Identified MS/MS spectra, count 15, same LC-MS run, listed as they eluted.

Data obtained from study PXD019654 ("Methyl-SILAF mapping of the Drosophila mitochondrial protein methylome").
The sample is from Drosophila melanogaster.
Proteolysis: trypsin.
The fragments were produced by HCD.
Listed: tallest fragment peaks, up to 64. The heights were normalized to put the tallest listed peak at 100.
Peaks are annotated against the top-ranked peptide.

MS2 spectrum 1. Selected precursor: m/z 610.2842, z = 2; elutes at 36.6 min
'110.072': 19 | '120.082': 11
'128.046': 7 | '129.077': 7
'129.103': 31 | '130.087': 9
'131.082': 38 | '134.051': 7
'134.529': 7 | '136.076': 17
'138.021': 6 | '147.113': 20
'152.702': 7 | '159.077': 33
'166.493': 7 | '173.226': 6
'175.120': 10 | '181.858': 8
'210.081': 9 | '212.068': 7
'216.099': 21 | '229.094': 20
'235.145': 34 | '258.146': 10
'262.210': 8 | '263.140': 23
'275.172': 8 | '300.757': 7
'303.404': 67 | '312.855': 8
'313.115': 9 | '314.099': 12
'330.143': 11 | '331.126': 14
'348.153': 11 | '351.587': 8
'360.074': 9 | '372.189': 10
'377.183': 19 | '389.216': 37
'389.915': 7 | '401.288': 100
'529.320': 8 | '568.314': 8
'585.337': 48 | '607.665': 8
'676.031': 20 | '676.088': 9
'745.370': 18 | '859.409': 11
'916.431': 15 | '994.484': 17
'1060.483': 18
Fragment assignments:
mz,ion
129.103,y(1)-H2O
130.087,y(1)-NH3
131.082,a(2)
147.113,y(1)
159.077,b(2)
216.099,b(3)
258.146,y(2)-NH3
275.172,y(2)
372.189,y(3)-NH3
389.216,y(3)
568.314,y(5)-NH3
585.337,y(5)
745.370,y(6)
859.409,y(7)
916.431,y(8)
1060.483,y(10)
First choice: SAGSGNC(cam)PVNQK as its M+1 isotope (0.99)
Modifications: carbamidomethylation on C7 | Share of listed intensity explained: 37% | Stretches of unproven order: S1-A2, P8-V9

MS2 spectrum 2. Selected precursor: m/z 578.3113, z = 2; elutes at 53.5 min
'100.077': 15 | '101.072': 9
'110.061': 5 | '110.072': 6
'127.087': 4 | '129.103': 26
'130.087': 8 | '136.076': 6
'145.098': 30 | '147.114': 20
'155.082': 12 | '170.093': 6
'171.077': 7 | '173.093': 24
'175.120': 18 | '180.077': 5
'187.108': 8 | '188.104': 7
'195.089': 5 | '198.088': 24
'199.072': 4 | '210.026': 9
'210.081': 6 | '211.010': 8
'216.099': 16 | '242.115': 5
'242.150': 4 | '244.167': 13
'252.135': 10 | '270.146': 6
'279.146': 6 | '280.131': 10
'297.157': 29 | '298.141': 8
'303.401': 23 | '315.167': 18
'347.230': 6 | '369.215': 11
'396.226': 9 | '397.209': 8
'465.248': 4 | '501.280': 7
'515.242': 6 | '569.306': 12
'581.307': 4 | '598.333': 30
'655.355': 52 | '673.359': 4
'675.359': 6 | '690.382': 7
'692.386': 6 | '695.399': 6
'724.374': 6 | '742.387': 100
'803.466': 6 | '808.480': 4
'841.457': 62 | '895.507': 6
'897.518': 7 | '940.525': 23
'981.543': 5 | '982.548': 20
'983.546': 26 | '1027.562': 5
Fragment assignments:
mz,ion
101.072,a(1)
127.087,int. GP-CO
155.082,int. GP
175.120,y(1)
187.108,int. SV
188.104,a(2)
198.088,b(2)-H2O
199.072,b(2)-NH3
216.099,b(2)
242.115,int. SGP
252.135,int. GPP
297.157,b(3)-H2O
298.141,b(3)-NH3
315.167,b(3)
396.226,b(4)-H2O
397.209,b(4)-NH3
501.280,y(4)
569.306,prec-H2O++
581.307,y(5)-NH3
598.333,y(5)
655.355,y(6)
724.374,y(7)-H2O
742.387,y(7)
841.457,y(8)
940.525,y(9)
1027.562,y(10)
First choice: QSVVSGPPTQR (0.99)
Modifications: none | Error: +3.2 ppm | Share of listed intensity explained: 56% | Stretches of unproven order: P8-Q10

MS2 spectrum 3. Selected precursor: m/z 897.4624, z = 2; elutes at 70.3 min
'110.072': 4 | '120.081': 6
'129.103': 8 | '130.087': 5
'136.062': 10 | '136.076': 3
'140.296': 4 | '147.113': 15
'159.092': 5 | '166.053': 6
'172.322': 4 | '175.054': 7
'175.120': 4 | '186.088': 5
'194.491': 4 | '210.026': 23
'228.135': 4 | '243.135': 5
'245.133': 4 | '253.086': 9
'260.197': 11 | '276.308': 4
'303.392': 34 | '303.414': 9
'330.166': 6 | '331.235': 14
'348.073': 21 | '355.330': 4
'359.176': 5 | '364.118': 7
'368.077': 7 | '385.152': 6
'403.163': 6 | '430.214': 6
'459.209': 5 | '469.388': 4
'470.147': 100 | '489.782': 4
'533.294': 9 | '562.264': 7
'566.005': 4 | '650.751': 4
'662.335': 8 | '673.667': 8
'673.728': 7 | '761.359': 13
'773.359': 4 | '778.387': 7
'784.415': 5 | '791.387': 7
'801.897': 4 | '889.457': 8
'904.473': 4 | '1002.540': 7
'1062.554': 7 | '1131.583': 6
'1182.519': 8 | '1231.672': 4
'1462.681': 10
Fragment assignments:
mz,ion
120.081,imm F
129.103,y(1)-H2O
130.087,y(1)-NH3
147.113,y(1)
260.197,y(2)
331.235,y(3)
459.209,int. LEES
533.294,y(5)
562.264,b(4)
662.335,y(6)
761.359,b(6)
791.387,y(7)
889.457,b(7)
904.473,y(8)
1002.540,b(8)
1131.583,b(9)
1462.681,b(12)
First choice: FREEAQKLEESDALK as its M+1 isotope (0.99)
Modifications: none | Share of listed intensity explained: 27% | Stretches of unproven order: F1-E4, A5-Q6, S11-D12

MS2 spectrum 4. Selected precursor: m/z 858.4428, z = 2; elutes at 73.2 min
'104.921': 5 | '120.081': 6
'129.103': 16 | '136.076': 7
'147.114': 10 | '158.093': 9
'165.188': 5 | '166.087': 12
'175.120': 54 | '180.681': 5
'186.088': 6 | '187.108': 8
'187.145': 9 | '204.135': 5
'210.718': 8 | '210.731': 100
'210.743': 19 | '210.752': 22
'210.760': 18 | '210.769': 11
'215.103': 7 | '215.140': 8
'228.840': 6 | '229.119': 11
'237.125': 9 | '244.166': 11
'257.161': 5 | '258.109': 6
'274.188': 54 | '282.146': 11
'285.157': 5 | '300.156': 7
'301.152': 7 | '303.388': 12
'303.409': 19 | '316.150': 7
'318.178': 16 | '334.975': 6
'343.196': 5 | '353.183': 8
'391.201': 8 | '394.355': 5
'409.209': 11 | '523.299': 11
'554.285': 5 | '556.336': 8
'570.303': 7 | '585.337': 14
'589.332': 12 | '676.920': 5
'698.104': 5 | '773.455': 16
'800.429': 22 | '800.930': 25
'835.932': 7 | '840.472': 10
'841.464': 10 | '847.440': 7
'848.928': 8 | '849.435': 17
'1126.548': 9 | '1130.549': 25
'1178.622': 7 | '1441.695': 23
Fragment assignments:
mz,ion
158.093,y(1)-NH3
175.120,y(1)
187.108,a(2)
215.103,b(2)
257.161,y(2)-NH3
274.188,y(2)
316.150,b(3)
585.337,b(5)
589.332,y(5)
800.429,y(14)++
800.930,y(14)++ isotope
848.928,prec-H2O++
849.435,prec-NH3++
1126.548,b(10)
1130.549,y(10)
1441.695,b(13)
First choice: DVTLRPNSNEVSEVR as its M+1 isotope (0.99)
Modifications: none | Share of listed intensity explained: 36% | Stretches of unproven order: L4-R5, P6-E10, V11-E13

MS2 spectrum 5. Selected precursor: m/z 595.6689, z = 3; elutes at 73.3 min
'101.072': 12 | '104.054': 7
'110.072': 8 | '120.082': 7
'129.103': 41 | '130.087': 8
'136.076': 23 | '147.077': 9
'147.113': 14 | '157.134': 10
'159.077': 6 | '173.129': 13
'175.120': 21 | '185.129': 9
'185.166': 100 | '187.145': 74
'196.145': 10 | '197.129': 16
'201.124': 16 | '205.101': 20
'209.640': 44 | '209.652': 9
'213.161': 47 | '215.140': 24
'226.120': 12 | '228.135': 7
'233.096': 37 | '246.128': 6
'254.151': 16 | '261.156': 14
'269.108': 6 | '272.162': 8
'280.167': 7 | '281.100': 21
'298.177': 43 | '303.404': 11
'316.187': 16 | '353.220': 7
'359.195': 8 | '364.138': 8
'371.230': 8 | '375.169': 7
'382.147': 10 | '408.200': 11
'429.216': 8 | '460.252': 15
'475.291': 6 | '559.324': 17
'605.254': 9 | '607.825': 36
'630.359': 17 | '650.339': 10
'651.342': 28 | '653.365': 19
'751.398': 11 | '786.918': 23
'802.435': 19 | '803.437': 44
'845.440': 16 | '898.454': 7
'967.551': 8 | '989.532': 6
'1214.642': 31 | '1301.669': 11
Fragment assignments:
mz,ion
101.072,imm Q
129.103,y(1)-H2O
130.087,y(1)-NH3
147.113,y(1)
185.166,a(2)
213.161,b(2)
254.151,int. LAS-H2O
261.156,y(2)
272.162,int. LAS
280.167,int. ISP-H2O
298.177,int. ISP
353.220,b(4)-H2O
359.195,int. KET
371.230,b(4)
475.291,y(4)
607.825,y(10)++
651.342,y(11)++
751.398,y(13)++
786.918,y(14)++
989.532,y(8)
1214.642,y(10)
1301.669,y(11)
First choice: VLASISPQQEKETLNK (0.99)
Modifications: none | Error: +9.5 ppm | Share of listed intensity explained: 42% | Stretches of unproven order: V1-L2, P7-Q8, Q9-E12, T13-L14

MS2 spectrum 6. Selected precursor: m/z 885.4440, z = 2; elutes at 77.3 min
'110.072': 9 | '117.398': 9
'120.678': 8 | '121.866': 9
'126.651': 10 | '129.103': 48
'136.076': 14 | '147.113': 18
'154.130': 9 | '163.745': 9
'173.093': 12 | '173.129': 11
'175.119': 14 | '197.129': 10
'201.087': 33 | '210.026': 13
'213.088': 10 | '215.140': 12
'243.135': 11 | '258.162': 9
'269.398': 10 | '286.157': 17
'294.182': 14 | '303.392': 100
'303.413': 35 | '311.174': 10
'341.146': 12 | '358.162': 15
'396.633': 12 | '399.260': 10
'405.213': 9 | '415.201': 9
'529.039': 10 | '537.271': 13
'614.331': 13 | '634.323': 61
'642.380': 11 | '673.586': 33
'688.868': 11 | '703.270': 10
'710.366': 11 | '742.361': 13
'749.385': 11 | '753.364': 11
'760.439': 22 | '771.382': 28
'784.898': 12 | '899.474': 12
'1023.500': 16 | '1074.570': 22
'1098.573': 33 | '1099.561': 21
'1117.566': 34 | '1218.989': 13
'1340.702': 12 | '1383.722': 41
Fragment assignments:
mz,ion
110.072,imm H
129.103,y(1)-H2O
147.113,y(1)
173.093,a(2)
201.087,b(2)
294.182,y(2)
341.146,int. PDQ
358.162,int. ELD
405.213,y(3)-NH3
537.271,y(4)
634.323,y(5)
742.361,b(7)
753.364,y(6)-H2O
771.382,y(6)
899.474,y(7)
1098.573,y(9)
1117.566,b(10)-H2O
1340.702,y(11)
First choice: AELDELAQKHPDQFK as its M+1 isotope (0.90)
Modifications: none | Share of listed intensity explained: 39% | Stretches of unproven order: A1-E2, L3-D4, E5-L6, D12-Q13

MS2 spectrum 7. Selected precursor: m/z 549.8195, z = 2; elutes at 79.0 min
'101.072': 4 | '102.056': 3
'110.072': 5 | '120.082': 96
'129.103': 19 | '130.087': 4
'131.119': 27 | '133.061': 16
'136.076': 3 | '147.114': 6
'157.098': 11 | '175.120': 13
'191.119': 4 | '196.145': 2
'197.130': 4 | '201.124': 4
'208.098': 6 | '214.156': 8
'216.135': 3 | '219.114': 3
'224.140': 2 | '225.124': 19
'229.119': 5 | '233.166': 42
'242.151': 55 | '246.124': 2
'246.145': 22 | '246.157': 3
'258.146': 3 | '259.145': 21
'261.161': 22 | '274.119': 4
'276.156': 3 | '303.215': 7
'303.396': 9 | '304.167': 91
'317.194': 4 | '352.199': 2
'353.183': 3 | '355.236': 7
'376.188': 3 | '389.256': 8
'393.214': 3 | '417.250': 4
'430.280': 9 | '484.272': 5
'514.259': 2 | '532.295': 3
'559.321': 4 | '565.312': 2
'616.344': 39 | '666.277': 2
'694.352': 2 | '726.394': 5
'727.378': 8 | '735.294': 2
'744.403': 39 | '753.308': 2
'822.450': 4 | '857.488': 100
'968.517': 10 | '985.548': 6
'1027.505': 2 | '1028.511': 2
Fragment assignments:
mz,ion
101.072,imm Q
102.056,imm E
175.120,y(1)
214.156,a(2)
224.140,b(2)-H2O
225.124,b(2)-NH3
242.151,b(2)
246.157,y(2)
317.194,y(3)
355.236,b(3)
430.280,y(4)
484.272,y(9)-H2O++
559.321,y(5)
616.344,y(6)
726.394,y(7)-H2O
727.378,y(7)-NH3
744.403,y(7)
857.488,y(8)
968.517,y(9)-NH3
985.548,y(9)
First choice: IQLQGELAAR (0.99)
Modifications: none | Error: +4.7 ppm | Share of listed intensity explained: 41% | Stretches of unproven order: none

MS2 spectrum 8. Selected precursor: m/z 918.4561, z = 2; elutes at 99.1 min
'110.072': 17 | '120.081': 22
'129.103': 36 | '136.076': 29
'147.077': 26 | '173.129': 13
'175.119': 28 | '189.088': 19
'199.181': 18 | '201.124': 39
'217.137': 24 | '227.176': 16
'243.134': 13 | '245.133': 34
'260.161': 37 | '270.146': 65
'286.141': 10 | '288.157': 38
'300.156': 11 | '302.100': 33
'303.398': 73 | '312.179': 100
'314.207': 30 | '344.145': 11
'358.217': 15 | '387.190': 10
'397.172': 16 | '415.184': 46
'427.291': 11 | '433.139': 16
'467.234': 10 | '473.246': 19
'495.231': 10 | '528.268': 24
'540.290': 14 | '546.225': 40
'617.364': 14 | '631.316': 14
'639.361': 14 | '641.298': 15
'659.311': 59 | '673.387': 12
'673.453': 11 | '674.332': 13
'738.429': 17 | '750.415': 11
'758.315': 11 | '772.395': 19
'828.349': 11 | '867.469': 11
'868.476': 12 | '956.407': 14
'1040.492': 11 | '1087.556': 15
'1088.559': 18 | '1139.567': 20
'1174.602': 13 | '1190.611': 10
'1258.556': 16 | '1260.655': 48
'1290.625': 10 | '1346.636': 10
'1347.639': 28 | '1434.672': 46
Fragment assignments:
mz,ion
110.072,imm H
136.076,imm Y
175.119,y(1)
189.088,b(2)
260.161,a(3)
270.146,b(3)-H2O
288.157,b(3)
312.179,y(2)
540.290,y(4)
639.361,y(5)
738.429,y(6)
867.469,y(7)
868.476,y(7) isotope
1087.556,y(9)
1088.559,y(9) isotope
1346.636,y(12)
1347.639,y(12) isotope
First choice: TSVLSGDSGYEVVLDHR as its M+2 isotope (0.99)
Modifications: none | Share of listed intensity explained: 32% | Stretches of unproven order: T1-S2, L4-S5, G6-S8, G9-Y10, L14-D15

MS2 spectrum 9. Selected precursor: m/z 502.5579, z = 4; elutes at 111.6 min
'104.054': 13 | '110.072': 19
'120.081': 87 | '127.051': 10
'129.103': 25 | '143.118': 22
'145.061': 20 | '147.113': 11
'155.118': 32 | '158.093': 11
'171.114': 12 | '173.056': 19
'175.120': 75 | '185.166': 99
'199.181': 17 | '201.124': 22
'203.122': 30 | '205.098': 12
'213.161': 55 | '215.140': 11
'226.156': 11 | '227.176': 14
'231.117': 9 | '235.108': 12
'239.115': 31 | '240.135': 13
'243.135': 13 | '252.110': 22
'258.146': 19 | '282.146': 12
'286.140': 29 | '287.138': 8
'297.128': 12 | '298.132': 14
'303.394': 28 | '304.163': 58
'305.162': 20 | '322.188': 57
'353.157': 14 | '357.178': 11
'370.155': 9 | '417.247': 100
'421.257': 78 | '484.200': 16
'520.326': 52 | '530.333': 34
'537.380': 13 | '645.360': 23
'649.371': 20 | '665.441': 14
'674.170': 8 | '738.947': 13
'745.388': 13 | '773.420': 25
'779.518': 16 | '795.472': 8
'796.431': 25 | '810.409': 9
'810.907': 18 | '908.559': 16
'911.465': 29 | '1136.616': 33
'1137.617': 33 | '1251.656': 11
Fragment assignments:
mz,ion
158.093,y(1)-NH3
175.120,y(1)
185.166,a(2)
213.161,b(2)
287.138,y(2)-NH3
304.163,y(2)
357.178,int. IGAD
417.247,y(3)
530.333,y(4)
645.360,y(5)
738.947,b(15)++
773.420,y(7)
First choice: VLEGAKKPAIIIGADLLER as its M+1 isotope (0.90)
Modifications: none | Share of listed intensity explained: 32% | Stretches of unproven order: V1-L2, E3-I12, G13-A14

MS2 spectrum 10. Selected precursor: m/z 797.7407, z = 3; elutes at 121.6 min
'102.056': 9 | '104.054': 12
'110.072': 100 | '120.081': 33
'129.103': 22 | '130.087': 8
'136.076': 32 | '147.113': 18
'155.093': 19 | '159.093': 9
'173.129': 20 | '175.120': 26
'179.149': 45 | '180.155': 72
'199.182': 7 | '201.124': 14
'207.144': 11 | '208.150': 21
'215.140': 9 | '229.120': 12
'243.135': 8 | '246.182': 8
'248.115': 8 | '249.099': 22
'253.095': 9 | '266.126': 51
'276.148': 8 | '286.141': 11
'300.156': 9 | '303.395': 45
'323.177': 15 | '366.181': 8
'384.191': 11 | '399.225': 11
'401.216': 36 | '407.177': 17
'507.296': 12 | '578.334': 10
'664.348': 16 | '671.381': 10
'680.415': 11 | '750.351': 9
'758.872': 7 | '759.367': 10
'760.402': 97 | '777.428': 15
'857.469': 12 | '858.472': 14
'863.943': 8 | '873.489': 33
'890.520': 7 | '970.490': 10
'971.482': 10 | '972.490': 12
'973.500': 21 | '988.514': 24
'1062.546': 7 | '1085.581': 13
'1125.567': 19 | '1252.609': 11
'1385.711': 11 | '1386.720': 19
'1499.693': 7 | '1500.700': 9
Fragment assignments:
mz,ion
102.056,imm E
104.054,imm M
110.072,imm H
136.076,imm Y
175.120,y(1)
201.124,int. LD-CO
215.140,int. IE-CO
229.120,int. LD
243.135,int. IE
248.115,b(2)-H2O
249.099,b(2)-NH3
253.095,int. HD
266.126,b(2)
286.141,int. DAV
300.156,int. LDA
323.177,y(5)-H2O++
366.181,int. HDI
384.191,y(3)-NH3
399.225,int. LDAV
401.216,y(3)
664.348,b(6)
750.351,y(12)++
758.872,b(13)++
759.367,b(13)++ isotope
760.402,y(6)
777.428,b(7)
863.943,b(15)++
873.489,y(7)
890.520,b(8)
970.490,y(8)-H2O
971.482,y(8)-NH3
972.490,y(8)-NH3 isotope
973.500,y(8)-NH3 2nd isotope
988.514,y(8)
1062.546,y(18)++
1125.567,y(9)
1499.693,y(12)
1500.700,y(12) isotope
First choice: HQLDAVLIENMHDIPYVPER as its M+2 isotope (0.99)
Modifications: none | Share of listed intensity explained: 60% | Stretches of unproven order: H1-Q2, L3-V6, E9-M11, Y16-V17, P18-E19

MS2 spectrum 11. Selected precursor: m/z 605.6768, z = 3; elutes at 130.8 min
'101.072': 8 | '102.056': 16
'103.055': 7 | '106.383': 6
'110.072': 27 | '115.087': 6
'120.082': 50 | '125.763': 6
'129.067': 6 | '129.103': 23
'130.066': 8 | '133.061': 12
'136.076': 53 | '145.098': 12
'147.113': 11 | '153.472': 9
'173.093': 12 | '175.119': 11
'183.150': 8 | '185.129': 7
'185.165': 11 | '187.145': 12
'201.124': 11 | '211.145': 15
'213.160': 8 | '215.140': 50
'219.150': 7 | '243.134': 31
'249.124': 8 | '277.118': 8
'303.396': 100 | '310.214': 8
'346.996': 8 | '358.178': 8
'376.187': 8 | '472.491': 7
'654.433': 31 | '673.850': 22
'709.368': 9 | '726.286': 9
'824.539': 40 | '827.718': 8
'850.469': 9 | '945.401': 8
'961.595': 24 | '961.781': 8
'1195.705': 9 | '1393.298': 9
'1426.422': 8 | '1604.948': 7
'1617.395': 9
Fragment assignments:
mz,ion
102.056,imm E
110.072,imm H
120.082,imm F
136.076,imm Y
175.119,y(1)
183.150,int. LP-CO
185.165,int. VL-CO
211.145,int. LP
213.160,int. VL
215.140,a(2)
243.134,b(2)
249.124,int. EF-CO
277.118,int. EF
310.214,int. LPV
358.178,int. EFV-H2O
376.187,int. EFV
654.433,y(6)
824.539,y(8)
850.469,y(15)++
961.595,y(9)
1195.705,y(11)
First choice: LEEFVAYHGLPVLGLR as its M+2 isotope (0.90)
Modifications: none | Share of listed intensity explained: 54% | Stretches of unproven order: E3-V5, A6-Y7, G9-L10, P11-L15

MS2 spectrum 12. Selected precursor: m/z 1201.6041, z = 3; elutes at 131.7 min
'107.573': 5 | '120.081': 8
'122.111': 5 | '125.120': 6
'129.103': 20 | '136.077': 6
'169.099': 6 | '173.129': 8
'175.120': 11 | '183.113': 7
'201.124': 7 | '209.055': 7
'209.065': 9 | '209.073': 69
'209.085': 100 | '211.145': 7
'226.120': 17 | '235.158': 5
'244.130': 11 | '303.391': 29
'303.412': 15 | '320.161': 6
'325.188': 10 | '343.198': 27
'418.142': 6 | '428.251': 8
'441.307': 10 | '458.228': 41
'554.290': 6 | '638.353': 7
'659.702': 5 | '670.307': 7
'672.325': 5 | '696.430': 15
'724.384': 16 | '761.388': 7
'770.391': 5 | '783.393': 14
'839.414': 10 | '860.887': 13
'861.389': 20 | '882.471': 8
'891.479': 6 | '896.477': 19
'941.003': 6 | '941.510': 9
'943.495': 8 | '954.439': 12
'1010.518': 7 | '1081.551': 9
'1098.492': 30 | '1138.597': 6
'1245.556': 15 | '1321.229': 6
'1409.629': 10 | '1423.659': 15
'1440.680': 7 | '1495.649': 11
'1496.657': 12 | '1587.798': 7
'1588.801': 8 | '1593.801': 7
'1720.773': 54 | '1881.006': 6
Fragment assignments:
mz,ion
120.081,imm F
136.077,imm Y
173.129,int. VT-CO
175.120,y(1)
183.113,int. VT-H2O
201.124,int. VT
226.120,b(2)-H2O
244.130,b(2)
325.188,b(3)-H2O
343.198,b(3)
458.228,b(4)
670.307,b(6)
724.384,y(6)
783.393,b(7)
839.414,y(7)
860.887,y(16)++
861.389,y(16)++ isotope
882.471,b(17)-H2O++
891.479,b(17)++
896.477,b(8)
941.003,b(18)++
941.510,b(18)++ isotope
954.439,y(8)
1010.518,b(9)
1081.551,b(10)
1098.492,y(10)
1245.556,y(11)
1495.649,y(13)
1496.657,y(13) isotope
1720.773,y(16)
1881.006,b(18)
First choice: DKVDPDLINAGKESVTVVPGASYFGSDDSFAMIR as its M+2 isotope (0.90)
Modifications: none | Share of listed intensity explained: 50% | Stretches of unproven order: D1-K2, P5-D6, G11-V17, P19-A21, S22-Y23, G25-S26, S29-I33

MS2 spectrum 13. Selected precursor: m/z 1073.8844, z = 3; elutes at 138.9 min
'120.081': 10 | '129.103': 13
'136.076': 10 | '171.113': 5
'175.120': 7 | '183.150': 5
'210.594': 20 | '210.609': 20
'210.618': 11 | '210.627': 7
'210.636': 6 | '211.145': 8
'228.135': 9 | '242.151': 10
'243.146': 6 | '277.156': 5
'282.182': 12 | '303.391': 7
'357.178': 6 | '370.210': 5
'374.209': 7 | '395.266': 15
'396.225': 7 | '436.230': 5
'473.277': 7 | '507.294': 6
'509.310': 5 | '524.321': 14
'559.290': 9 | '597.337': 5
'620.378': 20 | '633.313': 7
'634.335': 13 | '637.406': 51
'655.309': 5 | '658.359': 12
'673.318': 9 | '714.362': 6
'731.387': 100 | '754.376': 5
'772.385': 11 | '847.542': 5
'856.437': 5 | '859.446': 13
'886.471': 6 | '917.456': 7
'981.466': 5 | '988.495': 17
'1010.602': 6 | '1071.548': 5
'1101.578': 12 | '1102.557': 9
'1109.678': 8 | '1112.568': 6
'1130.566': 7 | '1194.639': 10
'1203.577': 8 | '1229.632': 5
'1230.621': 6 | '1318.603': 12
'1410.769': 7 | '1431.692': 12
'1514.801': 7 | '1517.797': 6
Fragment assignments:
mz,ion
120.081,imm F
175.120,y(1)
228.135,int. AVG
242.151,int. AAV
436.230,y(3)
559.290,int. PSFLN
634.335,y(5)
655.309,b(8)-H2O
658.359,int. PSFLNV
673.318,b(8)
714.362,y(6)-NH3
731.387,y(6)
754.376,b(9)-H2O
772.385,b(9)
859.446,y(7)
988.495,y(8)
1101.578,y(19)++
1112.568,b(13)-H2O
1130.566,b(13)
1203.577,y(10)
1318.603,y(11)
1431.692,y(12)
First choice: ALSDGSAAVGSTIPSFLNVIDTNEQPPTFNR as its M+1 isotope (0.90)
Modifications: none | Share of listed intensity explained: 43% | Stretches of unproven order: A1-A8, G10-T12, P14-V19, T22-N23, P27-T28, F29-N30

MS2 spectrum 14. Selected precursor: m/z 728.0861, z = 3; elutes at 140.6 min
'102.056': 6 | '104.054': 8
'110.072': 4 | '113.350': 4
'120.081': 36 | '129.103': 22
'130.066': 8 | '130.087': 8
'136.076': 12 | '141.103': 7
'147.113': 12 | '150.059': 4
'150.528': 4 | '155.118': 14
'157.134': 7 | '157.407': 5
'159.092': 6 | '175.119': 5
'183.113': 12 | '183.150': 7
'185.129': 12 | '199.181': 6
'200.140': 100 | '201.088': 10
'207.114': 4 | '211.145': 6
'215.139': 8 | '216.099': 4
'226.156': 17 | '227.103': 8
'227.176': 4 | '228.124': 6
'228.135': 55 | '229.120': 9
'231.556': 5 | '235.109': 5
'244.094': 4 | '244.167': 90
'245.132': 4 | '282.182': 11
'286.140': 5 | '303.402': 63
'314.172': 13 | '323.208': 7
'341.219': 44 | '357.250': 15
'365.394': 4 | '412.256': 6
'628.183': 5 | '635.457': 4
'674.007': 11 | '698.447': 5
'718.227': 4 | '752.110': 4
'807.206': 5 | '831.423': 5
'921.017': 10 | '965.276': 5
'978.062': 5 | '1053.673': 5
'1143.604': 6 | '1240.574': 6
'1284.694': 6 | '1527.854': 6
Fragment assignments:
mz,ion
102.056,imm E
104.054,imm M
129.103,y(1)-H2O
130.087,y(1)-NH3
147.113,y(1)
157.134,int. LA-CO
183.150,int. LP-CO
185.129,int. LA
199.181,int. LL-CO
200.140,a(2)
201.088,int. AE
211.145,int. LP
216.099,int. SQ
226.156,y(2)-H2O
227.176,int. LL
228.135,b(2)
229.120,int. VE
244.167,y(2)
314.172,int. LAE
323.208,b(3)-H2O
341.219,b(3)
357.250,y(3)
412.256,b(4)
698.447,y(6)
921.017,y(17)++
1053.673,y(9)
1527.854,y(14)
First choice: NLLAEIGAMSQQKVEVLLPK as its M+1 isotope (0.90)
Modifications: none | Share of listed intensity explained: 61% | Stretches of unproven order: N1-L2, E5-I6, G7-Q11, Q12-V14, E15-L17

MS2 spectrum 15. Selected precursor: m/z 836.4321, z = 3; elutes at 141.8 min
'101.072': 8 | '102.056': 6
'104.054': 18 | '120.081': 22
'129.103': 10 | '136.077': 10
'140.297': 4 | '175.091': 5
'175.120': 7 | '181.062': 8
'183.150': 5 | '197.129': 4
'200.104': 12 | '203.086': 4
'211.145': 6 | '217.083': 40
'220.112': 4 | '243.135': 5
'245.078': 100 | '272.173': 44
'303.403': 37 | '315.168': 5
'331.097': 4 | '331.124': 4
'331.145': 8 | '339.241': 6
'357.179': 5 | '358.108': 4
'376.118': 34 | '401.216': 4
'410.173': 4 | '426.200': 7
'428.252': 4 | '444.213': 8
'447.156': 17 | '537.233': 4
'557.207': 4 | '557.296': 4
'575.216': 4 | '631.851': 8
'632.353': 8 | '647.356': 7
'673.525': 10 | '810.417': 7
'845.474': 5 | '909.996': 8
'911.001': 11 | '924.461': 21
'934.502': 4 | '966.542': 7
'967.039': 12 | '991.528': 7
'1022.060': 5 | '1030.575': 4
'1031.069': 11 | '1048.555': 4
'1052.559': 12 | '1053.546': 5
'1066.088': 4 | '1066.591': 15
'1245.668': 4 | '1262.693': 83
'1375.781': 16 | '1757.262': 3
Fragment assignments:
mz,ion
101.072,imm Q
102.056,imm E
104.054,imm M
120.081,imm F
136.077,imm Y
175.091,int. MA-CO
175.120,y(1)
183.150,int. LP-CO
200.104,int. AQ
203.086,int. MA
211.145,int. LP
217.083,a(2)
243.135,int. LE
245.078,b(2)
272.173,y(2)
315.168,int. NSL
331.124,int. ENS
331.145,int. MAQ
339.241,int. PLK
357.179,int. LEN
358.108,b(3)-H2O
376.118,b(3)
401.216,y(3)
428.252,int. NSLL
444.213,int. LENS
447.156,b(4)
557.207,b(5)-H2O
575.216,b(5)
631.851,y(10)++
632.353,y(10)++ isotope
647.356,y(5)
810.417,y(6)
845.474,y(14)++
909.996,y(15)++
924.461,y(7)
966.542,y(16)++
967.039,y(16)++ isotope
1022.060,y(17)-NH3++
1030.575,y(17)++
1031.069,y(17)++ isotope
1052.559,y(8)
1053.546,b(18)++
1066.088,y(18)++
1066.591,y(18)++ isotope
1245.668,y(10)-NH3
1262.693,y(10)
1375.781,y(11)
First choice: DEMAQLENSLLPLKNYFVEPR as its M+1 isotope (0.99)
Modifications: none | Share of listed intensity explained: 83% | Stretches of unproven order: D1-E2, N8-L10, P12-L13, F17-V18